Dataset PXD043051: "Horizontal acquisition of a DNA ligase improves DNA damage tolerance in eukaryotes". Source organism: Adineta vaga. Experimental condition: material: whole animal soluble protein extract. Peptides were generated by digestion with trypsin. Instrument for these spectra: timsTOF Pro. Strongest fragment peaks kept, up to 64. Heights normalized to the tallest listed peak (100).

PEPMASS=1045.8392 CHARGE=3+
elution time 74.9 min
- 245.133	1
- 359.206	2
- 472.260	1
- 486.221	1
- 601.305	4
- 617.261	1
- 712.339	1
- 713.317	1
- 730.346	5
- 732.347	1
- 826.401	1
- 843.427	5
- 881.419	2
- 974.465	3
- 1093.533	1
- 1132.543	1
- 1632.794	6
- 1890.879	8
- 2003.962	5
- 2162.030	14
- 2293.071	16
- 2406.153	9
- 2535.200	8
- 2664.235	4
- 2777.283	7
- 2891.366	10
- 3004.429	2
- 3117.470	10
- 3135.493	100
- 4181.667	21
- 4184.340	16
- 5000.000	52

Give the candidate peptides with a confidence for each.
MIINEELMASLEEPNQTVIMHHTDPSR (99%)

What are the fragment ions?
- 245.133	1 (b(2))
- 359.206	2 (y(3))
- 472.260	1 (b(4))
- 486.221	1 (int(INEE))
- 601.305	4 (b(5))
- 617.261	1 (?)
- 712.339	1 (y(6))
- 713.317	1 (b(6)-NH3)
- 730.346	5 (b(6))
- 732.347	1 (?)
- 826.401	1 (b(7)-NH3)
- 843.427	5 (b(7))
- 881.419	2 (y(15)(2+))
- 974.465	3 (b(8))
- 1093.533	1 (y(9))
- 1132.543	1 (b(10))
- 1632.794	6 (y(14))
- 1890.879	8 (y(16))
- 2003.962	5 (y(17))
- 2162.030	14 (y(19))
- 2293.071	16 (y(20))
- 2406.153	9 (y(21))
- 2535.200	8 (y(22))
- 2664.235	4 (y(23))
- 2777.283	7 (b(24))
- 2891.366	10 (y(25))
- 3004.429	2 (y(26))
- 3117.470	10 (?)
- 3135.493	100 (precursor)
- 4181.667	21 (?)
- 4184.340	16 (?)
- 5000.000	52 (?)

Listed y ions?
y3, y6, y9, y14, y15, y16, y17, y19, y20, y21, y22, y23, y25 and y26.

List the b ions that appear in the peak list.
b2, b4, b5, b6, b7, b8, b10 and b24.

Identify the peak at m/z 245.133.
The peak at m/z 245.133 is the ion b(2), which here means the first 2 residues (MI), charge 1+.